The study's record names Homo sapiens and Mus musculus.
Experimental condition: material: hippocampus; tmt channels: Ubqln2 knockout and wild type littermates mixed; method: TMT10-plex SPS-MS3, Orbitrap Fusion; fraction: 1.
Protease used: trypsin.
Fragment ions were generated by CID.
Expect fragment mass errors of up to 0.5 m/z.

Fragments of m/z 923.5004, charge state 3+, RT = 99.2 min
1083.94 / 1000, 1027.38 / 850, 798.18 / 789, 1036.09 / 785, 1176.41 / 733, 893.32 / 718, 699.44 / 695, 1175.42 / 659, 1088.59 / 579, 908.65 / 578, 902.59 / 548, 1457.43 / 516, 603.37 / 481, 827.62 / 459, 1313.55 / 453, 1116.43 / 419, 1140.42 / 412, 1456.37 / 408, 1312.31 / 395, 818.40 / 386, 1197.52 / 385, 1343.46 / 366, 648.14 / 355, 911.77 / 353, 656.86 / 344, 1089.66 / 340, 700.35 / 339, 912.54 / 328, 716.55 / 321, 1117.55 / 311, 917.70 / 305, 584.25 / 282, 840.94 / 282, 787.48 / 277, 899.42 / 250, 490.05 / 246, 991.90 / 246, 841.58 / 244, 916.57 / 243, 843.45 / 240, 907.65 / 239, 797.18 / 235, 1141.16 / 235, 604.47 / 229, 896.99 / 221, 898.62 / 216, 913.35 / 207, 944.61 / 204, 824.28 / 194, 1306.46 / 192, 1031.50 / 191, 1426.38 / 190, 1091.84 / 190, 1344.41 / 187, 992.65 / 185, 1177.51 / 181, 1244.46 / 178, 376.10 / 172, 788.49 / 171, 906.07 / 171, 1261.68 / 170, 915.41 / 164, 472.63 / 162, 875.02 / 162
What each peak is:
- 376.10: y1 +K[TMT6plex]
- 490.05: y2 +N
- 603.37: y3 +L
- 716.55: y4 +L
- 787.48: y5 +A
- 916.57: y6 +E
- 1031.50: y7 +D
- 1088.59: y8 +G
- 1175.42: y9 +S
- 1312.31: y10 +H
- 656.86: y10(2+)
- 584.25: b3 +[TMT6plex]-QII
- 699.44: b4 +D
- 843.45: b6 +SG
- 944.61: b7 +T
- 472.63: b7(2+)
- 1116.43: b9 +GD
- 1244.46: b10 +Q
- 1343.46: b11 +V
- 797.18: b13(2+) +LH
- 840.94: b14(2+) +S
- 1027.38: b18(2+)
- 899.42: y6-NH3
- 991.90: y17(2+) or b17(2+)
- 1083.94: b19(2+) or y19-H2O(2+)
- 604.47: y3+i
- 700.35: b4+i
- 788.49: y5+i
- 1089.66: y8+i
- 1117.55: b9+i
- 1344.41: b11+i
Matches:
- [TMT6plex]-QIIDSGTGDQVLHSGDEALLNK[TMT6plex] 99%
Modified residues: a TMT 6/10/11-plex tag on the N-terminus and a TMT 6/10/11-plex tag on K22 | Molecular formula: C113[13C]8H200N30[15N]2O41 | Theoretical neutral mass: 2767.4758 Da | Precursor mass error: +1.3 ppm | Share of listed intensity explained: 48% | Cleavages seen: 17 of 21 | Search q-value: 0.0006 | Source protein: Uncharacterized protein C3orf38 homolog (Q3TTL0) | Protein positions: 316-337 | Residues the ladder does not order: Q1-I3, S5-G6, G8-D9